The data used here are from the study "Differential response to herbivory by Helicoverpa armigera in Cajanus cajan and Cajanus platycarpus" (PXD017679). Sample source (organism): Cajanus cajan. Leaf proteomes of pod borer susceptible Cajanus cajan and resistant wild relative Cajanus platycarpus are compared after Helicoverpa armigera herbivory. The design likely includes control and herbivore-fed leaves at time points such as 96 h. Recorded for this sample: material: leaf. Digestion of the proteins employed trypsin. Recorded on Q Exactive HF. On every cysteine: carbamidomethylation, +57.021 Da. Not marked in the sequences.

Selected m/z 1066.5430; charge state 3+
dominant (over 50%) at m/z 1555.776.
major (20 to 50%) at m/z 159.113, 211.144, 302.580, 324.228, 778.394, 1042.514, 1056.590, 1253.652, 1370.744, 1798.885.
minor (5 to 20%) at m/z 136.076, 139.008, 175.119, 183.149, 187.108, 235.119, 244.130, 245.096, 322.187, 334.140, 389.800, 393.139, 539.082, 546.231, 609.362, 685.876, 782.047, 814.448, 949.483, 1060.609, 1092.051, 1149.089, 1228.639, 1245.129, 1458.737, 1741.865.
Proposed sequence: SVGYGDLPILVGEVGWPTEGDKNANVGNALR
Assignment confidence: 90%
Not ruled out: none close
Mods: none | Molecular formula: C141H221N39O46 | Calculated monoisotopic mass: 3196.6153 Da | Precursor mass error: -2.5 ppm | Backbone bonds with an ion: 14 of 30 | From protein: glucan endo-1,3-beta-D-glucosidase (KK1_018355, A0A151T9Q8) | Species: Cajanus cajan | Measured neutral mass: 3196.607 Da
Peak identities: imm Y 136.076, a2+ 159.113, y1+ 175.119, int. LP-CO 183.149, b2+ 187.108, int. LP 211.144, b3+ 244.130, int. LPI 324.228, int. GYGD 393.139, int. PILVGE 609.362, y15++ 778.394, y8+ 814.448, y18++ 949.483, y20++ 1042.514, y10+ 1056.590, y21++ 1092.051, y12+ 1228.639, y24-NH3++ 1245.129, y24++ 1253.652, y14+ 1458.737, y15+ 1555.776, y16+ 1741.865, y17+ 1798.885